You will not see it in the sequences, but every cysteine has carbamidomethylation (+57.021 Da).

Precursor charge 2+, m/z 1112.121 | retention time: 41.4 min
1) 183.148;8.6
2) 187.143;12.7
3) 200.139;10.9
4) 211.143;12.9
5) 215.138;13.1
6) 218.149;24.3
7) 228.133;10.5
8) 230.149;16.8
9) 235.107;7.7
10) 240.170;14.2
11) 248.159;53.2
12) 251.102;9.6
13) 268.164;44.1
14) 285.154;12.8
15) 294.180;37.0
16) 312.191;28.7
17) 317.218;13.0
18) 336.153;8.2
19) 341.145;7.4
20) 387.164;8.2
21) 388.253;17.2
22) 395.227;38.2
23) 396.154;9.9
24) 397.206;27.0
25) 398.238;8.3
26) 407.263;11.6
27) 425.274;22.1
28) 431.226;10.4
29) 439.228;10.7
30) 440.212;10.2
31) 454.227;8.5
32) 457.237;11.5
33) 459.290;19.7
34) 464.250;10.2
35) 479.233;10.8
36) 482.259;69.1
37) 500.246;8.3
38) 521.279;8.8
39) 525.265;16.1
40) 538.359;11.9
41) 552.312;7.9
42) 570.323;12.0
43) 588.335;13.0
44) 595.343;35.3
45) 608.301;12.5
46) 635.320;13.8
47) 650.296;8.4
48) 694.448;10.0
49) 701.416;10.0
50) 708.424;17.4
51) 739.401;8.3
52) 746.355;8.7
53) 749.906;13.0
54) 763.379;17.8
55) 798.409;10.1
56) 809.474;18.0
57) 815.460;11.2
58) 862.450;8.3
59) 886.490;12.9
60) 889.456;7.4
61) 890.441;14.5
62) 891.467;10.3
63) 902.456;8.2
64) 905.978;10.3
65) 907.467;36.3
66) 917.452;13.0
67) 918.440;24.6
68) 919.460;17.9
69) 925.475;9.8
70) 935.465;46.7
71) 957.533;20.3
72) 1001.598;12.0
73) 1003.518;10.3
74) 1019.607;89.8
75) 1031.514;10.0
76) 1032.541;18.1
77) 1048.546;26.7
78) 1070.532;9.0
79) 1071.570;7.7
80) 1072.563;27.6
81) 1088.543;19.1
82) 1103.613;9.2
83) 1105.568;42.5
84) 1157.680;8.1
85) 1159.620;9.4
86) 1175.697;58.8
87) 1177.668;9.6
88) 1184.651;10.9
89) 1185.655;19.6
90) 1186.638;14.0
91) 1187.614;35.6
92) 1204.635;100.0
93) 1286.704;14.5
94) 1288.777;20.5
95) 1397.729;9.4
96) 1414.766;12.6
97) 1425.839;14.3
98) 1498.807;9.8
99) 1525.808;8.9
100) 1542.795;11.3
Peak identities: {"1204.635": "b12", "1019.607": "y9", "482.259": "y4", "1175.697": "y11", "248.159": "y2", "935.465": "b9", "268.164": "b3-H2O", "1105.568": "b11", "395.227": "y3", "294.180": "int PLT-H2O", "907.467": "a9", "1187.614": "b12-NH3", "595.343": "y5", "312.191": "int PLT", "1048.546": "b10", "918.440": "b9-NH3", "425.274": "int PLTL", "1288.777": "y12", "1088.543": "b11-NH3", "809.474": "y7", "708.424": "y6", "230.149": "y2-H2O", "1425.839": "y13", "215.138": "int TI", "917.452": "b9-H2O", "749.906": "b15-NH3^2", "211.143": "int PL", "285.154": "int IGN", "187.143": "int TI-CO", "1414.766": "b14", "1001.598": "y9-H2O", "570.323": "b6", "538.359": "int PLTLL", "457.237": "b5", "200.139": "int NL-CO", "479.233": "int LNNH", "439.228": "b5-H2O", "228.133": "int NL", "440.212": "b5-NH3", "464.250": "y4-H2O", "798.409": "b8", "1031.514": "b10-NH3", "1103.613": "p-NH3^2", "183.148": "int PL-CO", "398.238": "int IGNL", "336.153": "int SFT", "1157.680": "y11-H2O", "552.312": "b6-H2O", "235.107": "int SF"}
Likeliest peptide: ATIGNLNNHIGVPLTLLSFTK, very strong, 99%
Matched intensity: 65%; Backbone bonds with an ion: 13 of 20; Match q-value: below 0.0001; Precursor neutral mass: 2222.227 Da
Apparently also in the isolation window: YSYPGIEQTLNAANLEAAVAK/2 at m/z 1112.06, with y2 218.149, b2 251.102, y3 317.218, y4 388.253, y5 459.290, y6 588.335, y7 701.416, y8 815.460, y9 886.490, y10 957.533, y11 1071.570, y12 1184.651, y15 1542.795

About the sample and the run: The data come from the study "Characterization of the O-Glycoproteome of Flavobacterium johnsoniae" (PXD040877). In terms of species, the sample is from Flavobacterium johnsoniae UW101. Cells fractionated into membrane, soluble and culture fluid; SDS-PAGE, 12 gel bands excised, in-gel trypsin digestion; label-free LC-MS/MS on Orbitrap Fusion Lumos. Experimental condition: strain: UW101; material: soluble fraction; extract: SDS-PAGE gel bands, trypsin digest. Enzyme used for proteolysis: trypsin. Recorded on Orbitrap Fusion Lumos.